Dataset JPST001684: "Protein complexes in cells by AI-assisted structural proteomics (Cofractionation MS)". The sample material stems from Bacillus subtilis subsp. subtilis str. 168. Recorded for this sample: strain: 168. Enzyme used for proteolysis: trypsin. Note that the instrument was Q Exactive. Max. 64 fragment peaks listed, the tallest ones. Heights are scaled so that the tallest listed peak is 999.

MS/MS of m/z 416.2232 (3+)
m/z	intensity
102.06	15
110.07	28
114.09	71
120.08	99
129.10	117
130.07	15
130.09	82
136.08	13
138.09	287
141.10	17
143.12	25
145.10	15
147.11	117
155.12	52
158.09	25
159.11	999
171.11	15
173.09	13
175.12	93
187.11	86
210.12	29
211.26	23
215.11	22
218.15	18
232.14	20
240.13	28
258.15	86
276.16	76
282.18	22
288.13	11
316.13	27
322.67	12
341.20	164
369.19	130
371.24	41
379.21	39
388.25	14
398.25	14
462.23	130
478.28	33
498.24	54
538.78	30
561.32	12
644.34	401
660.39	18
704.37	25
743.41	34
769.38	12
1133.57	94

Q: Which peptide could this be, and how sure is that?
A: LGSREPEVFGR - 99%

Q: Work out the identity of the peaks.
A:
m/z 102.06: immonium E
m/z 120.08: immonium F
m/z 143.12: a2
m/z 158.09: y1-NH3
m/z 171.11: b2
m/z 175.12: y1
m/z 215.11: y2-NH3
m/z 232.14: y2
m/z 240.13: b3-H2O
m/z 258.15: b3
m/z 379.21: y3
m/z 478.28: y4
m/z 538.78: y9++
m/z 704.37: y6
m/z 769.38: b7
m/z 1133.57: y10